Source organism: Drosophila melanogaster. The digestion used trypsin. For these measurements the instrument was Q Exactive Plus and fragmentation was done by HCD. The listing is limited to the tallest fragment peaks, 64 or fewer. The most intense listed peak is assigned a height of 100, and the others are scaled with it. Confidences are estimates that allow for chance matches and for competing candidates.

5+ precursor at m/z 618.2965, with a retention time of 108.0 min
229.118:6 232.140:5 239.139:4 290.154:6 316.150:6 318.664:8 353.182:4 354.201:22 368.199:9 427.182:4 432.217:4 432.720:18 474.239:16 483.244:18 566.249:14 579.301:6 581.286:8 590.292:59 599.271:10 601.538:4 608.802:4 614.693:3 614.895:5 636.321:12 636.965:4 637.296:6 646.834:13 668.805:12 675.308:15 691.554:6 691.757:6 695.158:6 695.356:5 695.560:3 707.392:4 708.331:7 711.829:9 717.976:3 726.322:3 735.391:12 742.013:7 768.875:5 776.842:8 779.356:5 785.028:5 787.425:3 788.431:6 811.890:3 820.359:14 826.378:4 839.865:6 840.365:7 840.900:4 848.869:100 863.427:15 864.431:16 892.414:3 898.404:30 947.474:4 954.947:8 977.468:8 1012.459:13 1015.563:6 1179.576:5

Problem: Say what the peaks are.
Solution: 229.118 = internal VE, 232.140 = y2+, 290.154 = b5++, 316.150 = internal TVD, 318.664 = b6++, 368.199 = b7++, 432.720 = b8++, 474.239 = b9-H2O++, 483.244 = b9++, 566.249 = y14+++, 579.301 = b5+, 581.286 = b11-H2O++, 590.292 = b11++, 599.271 = y15+++, 614.693 = precursor-H2O^5, 614.895 = precursor-NH3^5, 636.321 = b6+, 636.965 = y16+++, 637.296 = y5+, 646.834 = b12++, 668.805 = y10++, 675.308 = y17+++, 707.392 = a7+, 708.331 = y18+++, 726.322 = y11++, 735.391 = b7+, 742.013 = y19+++, 776.842 = y12++, 785.028 = y20+++, 820.359 = y13++, 839.865 = y14-H2O++, 840.365 = y14-H2O++ iso1, 848.869 = y14++, 864.431 = b8+, 898.404 = y15++, 947.474 = b9-H2O+, 954.947 = y16++, 1012.459 = y17++, 1179.576 = b11+

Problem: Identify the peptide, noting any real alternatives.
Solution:
#1 IRHGDGVETVDLVGSTDNRHYEEFEGR | almost certain, 99%

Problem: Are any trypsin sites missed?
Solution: 2, C-terminal to R2 and R19.